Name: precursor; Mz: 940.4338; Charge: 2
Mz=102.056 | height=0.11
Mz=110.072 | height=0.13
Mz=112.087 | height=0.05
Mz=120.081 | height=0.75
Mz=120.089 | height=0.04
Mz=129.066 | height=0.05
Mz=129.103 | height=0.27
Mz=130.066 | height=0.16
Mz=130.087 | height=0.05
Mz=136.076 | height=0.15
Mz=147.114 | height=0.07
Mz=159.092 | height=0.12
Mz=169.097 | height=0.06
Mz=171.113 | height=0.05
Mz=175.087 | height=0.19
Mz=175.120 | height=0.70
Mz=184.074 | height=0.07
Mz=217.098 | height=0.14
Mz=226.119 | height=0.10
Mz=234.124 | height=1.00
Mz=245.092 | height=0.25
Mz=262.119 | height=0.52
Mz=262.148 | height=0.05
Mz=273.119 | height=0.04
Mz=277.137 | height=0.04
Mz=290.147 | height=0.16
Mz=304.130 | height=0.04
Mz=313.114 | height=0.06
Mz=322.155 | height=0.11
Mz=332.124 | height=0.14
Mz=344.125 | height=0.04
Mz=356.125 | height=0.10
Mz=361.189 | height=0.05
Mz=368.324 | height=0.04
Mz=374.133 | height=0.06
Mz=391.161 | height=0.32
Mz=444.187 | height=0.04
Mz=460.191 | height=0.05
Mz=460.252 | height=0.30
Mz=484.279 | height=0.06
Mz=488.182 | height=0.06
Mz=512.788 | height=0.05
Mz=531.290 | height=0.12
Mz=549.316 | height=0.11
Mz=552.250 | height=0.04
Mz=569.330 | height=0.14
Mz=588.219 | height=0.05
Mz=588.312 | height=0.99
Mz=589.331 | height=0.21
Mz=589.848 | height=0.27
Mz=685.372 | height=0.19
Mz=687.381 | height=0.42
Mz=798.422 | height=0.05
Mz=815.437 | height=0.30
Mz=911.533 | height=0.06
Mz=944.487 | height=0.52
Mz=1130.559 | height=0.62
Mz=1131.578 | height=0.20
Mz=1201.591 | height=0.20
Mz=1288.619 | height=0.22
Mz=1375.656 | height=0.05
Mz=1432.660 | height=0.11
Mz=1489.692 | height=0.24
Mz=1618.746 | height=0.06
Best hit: NFEGGSSAWEQVGAGIDR
Posterior probability: 99%
Other possibilities: nothing close
Monoisotopic mass: 1878.8497 Da
Precursor mass error: +1.8 ppm
Share of listed intensity explained: 71%
Backbone bonds with an ion: 15 of 17
Source protein: NADH-ubiquinone oxidoreductase 30.4 kDa subunit, mitochondrial (nuo-31, P23710)
Species: Neurospora crassa
Neutral mass: 1878.853 Da
Peak identities:
Mz=102.056 | height=0.11 | ion=immonium E
Mz=110.072 | height=0.13 | ion=?
Mz=112.087 | height=0.05 | ion=immonium R-NH3
Mz=120.081 | height=0.75 | ion=immonium F
Mz=120.089 | height=0.04 | ion=?
Mz=129.066 | height=0.05 | ion=internal-GA
Mz=129.103 | height=0.27 | ion=?
Mz=130.066 | height=0.16 | ion=?
Mz=130.087 | height=0.05 | ion=?
Mz=136.076 | height=0.15 | ion=?
Mz=147.114 | height=0.07 | ion=?
Mz=159.092 | height=0.12 | ion=immonium W
Mz=169.097 | height=0.06 | ion=?
Mz=171.113 | height=0.05 | ion=internal-GI
Mz=175.087 | height=0.19 | ion=?
Mz=175.120 | height=0.70 | ion=y1+
Mz=184.074 | height=0.07 | ion=?
Mz=217.098 | height=0.14 | ion=?
Mz=226.119 | height=0.10 | ion=?
Mz=234.124 | height=1.00 | ion=a2+
Mz=245.092 | height=0.25 | ion=b2-NH3+
Mz=262.119 | height=0.52 | ion=b2+
Mz=262.148 | height=0.05 | ion=?
Mz=273.119 | height=0.04 | ion=y2-NH3+
Mz=277.137 | height=0.04 | ion=?
Mz=290.147 | height=0.16 | ion=y2+
Mz=304.130 | height=0.04 | ion=?
Mz=313.114 | height=0.06 | ion=?
Mz=322.155 | height=0.11 | ion=?
Mz=332.124 | height=0.14 | ion=?
Mz=344.125 | height=0.04 | ion=?
Mz=356.125 | height=0.10 | ion=?
Mz=361.189 | height=0.05 | ion=?
Mz=368.324 | height=0.04 | ion=?
Mz=374.133 | height=0.06 | ion=b3-NH3+
Mz=391.161 | height=0.32 | ion=b3+
Mz=444.187 | height=0.04 | ion=internal-WEQ
Mz=460.191 | height=0.05 | ion=?
Mz=460.252 | height=0.30 | ion=y4+
Mz=484.279 | height=0.06 | ion=?
Mz=488.182 | height=0.06 | ion=b5-NH3+
Mz=512.788 | height=0.05 | ion=?
Mz=531.290 | height=0.12 | ion=y5+
Mz=549.316 | height=0.11 | ion=?
Mz=552.250 | height=0.04 | ion=?
Mz=569.330 | height=0.14 | ion=?
Mz=588.219 | height=0.05 | ion=?
Mz=588.312 | height=0.99 | ion=y6+
Mz=589.331 | height=0.21 | ion=?
Mz=589.848 | height=0.27 | ion=?
Mz=685.372 | height=0.19 | ion=?
Mz=687.381 | height=0.42 | ion=y7+
Mz=798.422 | height=0.05 | ion=y8-NH3+
Mz=815.437 | height=0.30 | ion=y8+
Mz=911.533 | height=0.06 | ion=?
Mz=944.487 | height=0.52 | ion=y9+
Mz=1130.559 | height=0.62 | ion=y10+
Mz=1131.578 | height=0.20 | ion=?
Mz=1201.591 | height=0.20 | ion=y11+
Mz=1288.619 | height=0.22 | ion=y12+
Mz=1375.656 | height=0.05 | ion=y13+
Mz=1432.660 | height=0.11 | ion=y14+
Mz=1489.692 | height=0.24 | ion=y15+
Mz=1618.746 | height=0.06 | ion=y16+

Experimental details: Organism of origin: Neurospora crassa. The sample: strain: FGSC 2489; genotype: wild type; medium: Vogel's salts, pre-grown on 2% sucrose; treatment: D-xylose; dose: 2 mM; time: 2 minute. The peptides result from digestion with trypsin. The mass spectrometer used for acquisition was Q Exactive.